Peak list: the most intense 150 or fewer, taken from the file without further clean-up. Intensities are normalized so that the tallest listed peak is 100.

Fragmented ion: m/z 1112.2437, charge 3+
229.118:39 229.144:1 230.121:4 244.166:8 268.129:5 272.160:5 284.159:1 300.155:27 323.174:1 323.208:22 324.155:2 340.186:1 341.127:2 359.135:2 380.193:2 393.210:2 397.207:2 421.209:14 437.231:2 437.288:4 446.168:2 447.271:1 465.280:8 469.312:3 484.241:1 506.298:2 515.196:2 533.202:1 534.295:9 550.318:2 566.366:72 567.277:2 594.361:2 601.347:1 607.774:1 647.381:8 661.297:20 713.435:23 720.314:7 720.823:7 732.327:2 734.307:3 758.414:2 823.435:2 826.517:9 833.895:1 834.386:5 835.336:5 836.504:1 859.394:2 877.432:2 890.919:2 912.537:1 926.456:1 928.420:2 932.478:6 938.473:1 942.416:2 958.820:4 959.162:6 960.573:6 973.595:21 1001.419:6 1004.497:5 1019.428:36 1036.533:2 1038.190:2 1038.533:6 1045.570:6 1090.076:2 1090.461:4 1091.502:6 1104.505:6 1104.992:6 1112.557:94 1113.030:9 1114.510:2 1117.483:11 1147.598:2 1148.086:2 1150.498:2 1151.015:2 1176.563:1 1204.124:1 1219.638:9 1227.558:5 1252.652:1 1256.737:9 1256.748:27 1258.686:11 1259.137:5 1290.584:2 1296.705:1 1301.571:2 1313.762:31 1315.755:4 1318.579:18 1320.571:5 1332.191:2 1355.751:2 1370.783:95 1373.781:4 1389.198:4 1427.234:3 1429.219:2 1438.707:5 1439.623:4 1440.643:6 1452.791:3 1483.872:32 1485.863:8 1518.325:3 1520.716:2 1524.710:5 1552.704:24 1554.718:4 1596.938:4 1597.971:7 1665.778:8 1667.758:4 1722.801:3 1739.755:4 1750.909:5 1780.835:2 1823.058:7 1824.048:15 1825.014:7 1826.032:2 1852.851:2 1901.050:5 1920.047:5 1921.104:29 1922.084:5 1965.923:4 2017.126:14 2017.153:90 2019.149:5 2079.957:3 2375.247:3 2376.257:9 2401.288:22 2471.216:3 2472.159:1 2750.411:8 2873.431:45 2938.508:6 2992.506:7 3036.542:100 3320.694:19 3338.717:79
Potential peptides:
1) (+27.99)-TVAPSTC(+57.02)SKPTC(+57.02)PPPELLGGPSVFIFPPKPK (moderate)
2) T(+27.99)VAPSTC(+57.02)SKPTC(+57.02)PPPELLGGPSVFIFPPKPK (very weak)
The doubt is over which residue is modified.
Precursor neutral mass: 3333.709 Da
What each peak is (top candidate): 229.118 is b2 | 230.121 is b2 iso1 | 244.166 is y2 | 272.160 is a3 | 284.159 is internal PSV | 300.155 is b3 | 323.208 is internal PPK | 324.155 is internal PPE | 340.186 is internal PEL | 397.207 is b4 | 421.209 is internal PPPE | 446.168 is internal PSTC(+57.02) | 469.312 is y4 | 484.241 is b5 | 533.202 is internal PSTC(+57.02)S | 534.295 is internal PPPEL | 566.366 is y5 | 567.277 is b6-H2O | 647.381 is internal PPPELL | 661.297 is internal PSTC(+57.02)SK | 713.435 is y6 | 826.517 is y7 | 973.595 is y8 | 1256.737 is y11 | 1290.584 is a12 | 1301.571 is b12-NH3 | 1313.762 is y12 | 1318.579 is b12 | 1370.783 is y13 | 1483.872 is y14 | 1596.938 is y15 | 1823.058 is y17 | 2017.153 is y19 | 2750.411 is y25 | 2938.508 is y27

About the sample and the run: Sample from Sordaria macrospora. Recorded for this sample: material: mycelium; medium: biomalt maize medium (BMM), liquid; time: 3 days growth; extract: anti-TagRFP-T pulldown, in-gel tryptic digest. Digestion: trypsin. MS used: Q Exactive HF. Fragment m/z values are singly charged equivalents where a charge could be assigned, and as recorded otherwise.